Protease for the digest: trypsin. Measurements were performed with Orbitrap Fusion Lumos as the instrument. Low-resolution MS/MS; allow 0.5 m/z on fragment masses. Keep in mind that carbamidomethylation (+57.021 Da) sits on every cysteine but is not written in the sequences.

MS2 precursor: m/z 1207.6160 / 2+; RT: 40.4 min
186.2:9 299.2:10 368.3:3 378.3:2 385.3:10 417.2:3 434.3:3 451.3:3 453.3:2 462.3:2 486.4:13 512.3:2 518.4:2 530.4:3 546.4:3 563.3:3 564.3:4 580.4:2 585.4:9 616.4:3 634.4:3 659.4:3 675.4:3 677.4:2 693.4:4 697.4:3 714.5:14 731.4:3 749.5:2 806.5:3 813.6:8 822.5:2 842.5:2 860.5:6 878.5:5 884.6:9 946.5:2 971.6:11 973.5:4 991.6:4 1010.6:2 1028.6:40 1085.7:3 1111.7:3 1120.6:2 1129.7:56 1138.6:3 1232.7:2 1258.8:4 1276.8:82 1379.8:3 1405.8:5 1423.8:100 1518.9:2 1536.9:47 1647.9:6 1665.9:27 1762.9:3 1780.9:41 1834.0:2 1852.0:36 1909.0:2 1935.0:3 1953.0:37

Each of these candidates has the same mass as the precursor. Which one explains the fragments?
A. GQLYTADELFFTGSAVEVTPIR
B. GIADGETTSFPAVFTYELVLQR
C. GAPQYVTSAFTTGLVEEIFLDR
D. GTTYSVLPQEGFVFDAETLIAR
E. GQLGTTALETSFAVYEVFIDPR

The answer is A, GQLYTADELFFTGSAVEVTPIR. Number of matched b and y ions: 25 for A, 0 for B, 1 for C, 1 for D and 2 for E.

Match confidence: confident
Matched peaks: [(385.3, "y3"), (486.4, "y4"), (585.4, "y5"), (714.5, "y6"), (813.6, "y7"), (884.6, "y8"), (971.6, "y9"), (1028.6, "y10"), (1129.7, "y11"), (1276.8, "y12"), (1423.8, "y13"), (1536.9, "y14"), (1665.9, "y15"), (1780.9, "y16"), (1852.0, "y17"), (1953.0, "y18"), (186.2, "b2"), (299.2, "b3"), (462.3, "b4"), (563.3, "b5"), (634.4, "b6"), (749.5, "b7"), (878.5, "b8"), (991.6, "b9"), (1138.6, "b10"), (368.3, "y3-NH3"), (697.4, "y6-NH3"), (1010.6, "y10-H2O"), (1111.7, "y11-H2O"), (1258.8, "y12-H2O"), (1405.8, "y13-H2O"), (1518.9, "y14-H2O"), (1647.9, "y15-H2O"), (1762.9, "y16-H2O"), (1834.0, "y17-H2O"), (1935.0, "y18-H2O"), (546.4, "b5-NH3"), (616.4, "b6-H2O"), (731.4, "b7-H2O"), (860.5, "b8-H2O"), (973.5, "b9-H2O"), (1120.6, "b10-H2O"), (434.3, "a4")]